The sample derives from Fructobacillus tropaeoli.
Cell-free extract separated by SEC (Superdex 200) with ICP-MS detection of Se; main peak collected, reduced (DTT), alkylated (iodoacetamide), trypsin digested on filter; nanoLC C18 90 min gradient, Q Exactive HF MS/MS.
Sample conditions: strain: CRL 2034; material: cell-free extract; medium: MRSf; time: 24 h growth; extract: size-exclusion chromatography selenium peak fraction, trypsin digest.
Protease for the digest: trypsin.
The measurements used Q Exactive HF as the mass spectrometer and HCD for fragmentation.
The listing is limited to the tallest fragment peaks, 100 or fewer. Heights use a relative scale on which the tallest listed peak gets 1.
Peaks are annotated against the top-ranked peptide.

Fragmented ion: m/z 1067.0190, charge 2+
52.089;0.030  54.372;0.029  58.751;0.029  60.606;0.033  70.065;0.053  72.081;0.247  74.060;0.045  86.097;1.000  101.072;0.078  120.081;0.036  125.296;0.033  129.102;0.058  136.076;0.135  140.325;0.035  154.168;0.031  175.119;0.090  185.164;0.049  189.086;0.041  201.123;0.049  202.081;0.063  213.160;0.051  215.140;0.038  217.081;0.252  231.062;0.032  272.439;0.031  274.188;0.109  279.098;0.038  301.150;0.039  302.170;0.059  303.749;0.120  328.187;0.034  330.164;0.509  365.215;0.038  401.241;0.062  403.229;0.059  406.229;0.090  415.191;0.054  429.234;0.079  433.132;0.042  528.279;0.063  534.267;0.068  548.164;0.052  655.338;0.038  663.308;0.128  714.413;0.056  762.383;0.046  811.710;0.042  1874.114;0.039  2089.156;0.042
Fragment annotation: [(72.081, "Imm-V"), (74.060, "a1"), (86.097, "Imm-L/I"), (175.119, "y1"), (185.164, "internal LV-CO"), (189.086, "a2"), (213.160, "internal LV"), (217.081, "b2"), (231.062, "internal DD"), (274.188, "y2"), (302.170, "a3"), (328.187, "internal DLV"), (330.164, "b3"), (401.241, "a4"), (403.229, "y3"), (429.234, "b4"), (534.267, "y4"), (663.308, "y5"), (762.383, "y6")]
Candidate peptides:
1) TDLVDDEELIDLVEMEVR 0.99
PTMs: none
Formula: C90H149N21O36S
Calculated mass: 2132.0195 Da
Precursor mass error: +1.9 ppm
Matched intensity: 66%
Cleavages seen: 9 of 17
Taxon: Fructobacillus tropaeoli